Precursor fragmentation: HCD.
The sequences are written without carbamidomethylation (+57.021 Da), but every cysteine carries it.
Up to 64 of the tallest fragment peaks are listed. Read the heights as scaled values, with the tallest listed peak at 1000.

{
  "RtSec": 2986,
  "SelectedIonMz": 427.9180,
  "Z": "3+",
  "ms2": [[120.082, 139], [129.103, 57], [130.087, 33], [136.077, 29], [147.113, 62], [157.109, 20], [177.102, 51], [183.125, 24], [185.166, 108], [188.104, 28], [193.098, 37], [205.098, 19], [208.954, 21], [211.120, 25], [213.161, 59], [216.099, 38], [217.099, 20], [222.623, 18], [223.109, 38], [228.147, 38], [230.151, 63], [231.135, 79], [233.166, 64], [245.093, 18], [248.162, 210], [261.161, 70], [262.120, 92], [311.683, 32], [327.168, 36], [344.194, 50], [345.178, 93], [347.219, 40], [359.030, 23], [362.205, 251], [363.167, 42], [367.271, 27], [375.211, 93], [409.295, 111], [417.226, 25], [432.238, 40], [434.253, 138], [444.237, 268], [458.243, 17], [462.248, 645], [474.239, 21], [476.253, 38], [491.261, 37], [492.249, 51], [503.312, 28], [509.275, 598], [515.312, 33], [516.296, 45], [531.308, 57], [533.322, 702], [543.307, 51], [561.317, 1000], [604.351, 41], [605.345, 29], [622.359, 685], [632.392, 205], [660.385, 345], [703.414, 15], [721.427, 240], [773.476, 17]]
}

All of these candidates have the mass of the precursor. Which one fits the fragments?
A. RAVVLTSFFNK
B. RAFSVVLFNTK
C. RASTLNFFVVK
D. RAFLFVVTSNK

RAFSVVLFNTK, option B. Matched b and y ion counts: 3 for A, 12 for B, 2 for C and 4 for D.

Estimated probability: 0.99
Peak identities:
561.317  b5
533.322  a5
622.359  y5
462.248  b4
509.275  y4
660.385  b6
444.237  b4-H2O
362.205  y3
721.427  y6
248.162  y2
632.392  a6
120.082  imm(F)
434.253  a4
185.166  internal-VL-CO
345.178  y3-NH3
262.120  internal-FN
231.135  y2-NH3
261.161  internal-LF
233.166  internal-LF-CO
230.151  y2-H2O
147.113  y1
213.161  internal-VL
129.103  y1-H2O
492.249  y4-NH3
543.307  b5-H2O
344.194  y3-H2O
363.167  internal-FNT
604.351  y5-H2O
347.219  a3
216.099  internal-NT
228.147  b2
476.253  internal-LFNT
491.261  y4-H2O
130.087  y1-NH3
311.683  y5^2
188.104  internal-NT-CO
211.120  b2-NH3
222.623  b4-H2O^2
773.476  b7
703.414  y6-H2O